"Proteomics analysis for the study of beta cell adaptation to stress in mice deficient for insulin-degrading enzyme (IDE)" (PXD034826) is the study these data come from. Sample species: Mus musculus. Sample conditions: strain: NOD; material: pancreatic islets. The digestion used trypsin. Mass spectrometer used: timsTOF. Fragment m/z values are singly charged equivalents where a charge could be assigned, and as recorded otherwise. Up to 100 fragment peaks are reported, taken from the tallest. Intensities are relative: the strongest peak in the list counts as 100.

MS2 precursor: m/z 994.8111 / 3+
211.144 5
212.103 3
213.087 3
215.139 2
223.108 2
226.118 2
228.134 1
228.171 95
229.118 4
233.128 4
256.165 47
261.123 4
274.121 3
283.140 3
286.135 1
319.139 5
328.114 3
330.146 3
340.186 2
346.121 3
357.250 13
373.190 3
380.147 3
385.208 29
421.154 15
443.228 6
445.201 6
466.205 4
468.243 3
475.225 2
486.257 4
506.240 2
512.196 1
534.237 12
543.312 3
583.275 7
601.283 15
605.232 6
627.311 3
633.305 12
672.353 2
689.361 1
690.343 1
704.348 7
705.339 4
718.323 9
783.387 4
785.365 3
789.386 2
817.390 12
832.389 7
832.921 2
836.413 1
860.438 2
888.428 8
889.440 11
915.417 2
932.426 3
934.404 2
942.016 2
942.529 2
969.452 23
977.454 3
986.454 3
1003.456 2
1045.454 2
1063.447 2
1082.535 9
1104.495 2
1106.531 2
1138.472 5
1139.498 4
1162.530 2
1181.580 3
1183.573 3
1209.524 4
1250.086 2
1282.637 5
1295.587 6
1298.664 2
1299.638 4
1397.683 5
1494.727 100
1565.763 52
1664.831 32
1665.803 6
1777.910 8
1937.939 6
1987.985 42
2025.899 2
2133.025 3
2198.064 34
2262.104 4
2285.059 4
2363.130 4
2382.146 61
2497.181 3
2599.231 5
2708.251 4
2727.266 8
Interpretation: (cam)-VVETDPSPYC(cam)IVAPDTVIHC(cam)EGEPIK [70%]
Measured neutral mass: 2981.411 Da
Annotation: {"y13": 1494.727, "a2": 228.171, "y21": 2382.146, "y14": 1565.763, "b2": 256.165, "y19": 2198.064, "y15": 1664.831, "b3": 385.208, "y8": 969.452, "internal PYC(cam)": 421.154, "b5": 601.283, "y3": 357.250, "internal PYC(cam)I": 534.237, "internal PYC(cam)IV": 633.305, "internal PSPYC(cam)I": 718.323, "y9": 1082.535, "y16": 1777.910, "y24": 2727.266, "y7": 832.389, "internal PYC(cam)IVA": 704.348, "b5-H2O": 583.275, "y17": 1937.939, "y11": 1282.637, "y12": 1397.683, "internal PI": 211.144, "b4": 486.257, "internal PY": 261.123, "internal VE": 229.118, "y14++": 783.387, "internal PY-CO": 233.128, "internal C(cam)I": 274.121, "y5": 543.312, "b19-H2O": 2133.025, "internal C(cam)IV": 373.190, "b7": 785.365, "internal DP": 213.087, "b4-H2O": 468.243, "y15++": 832.921, "internal EPI": 340.186, "y6": 672.353, "y12-H2O++": 690.343}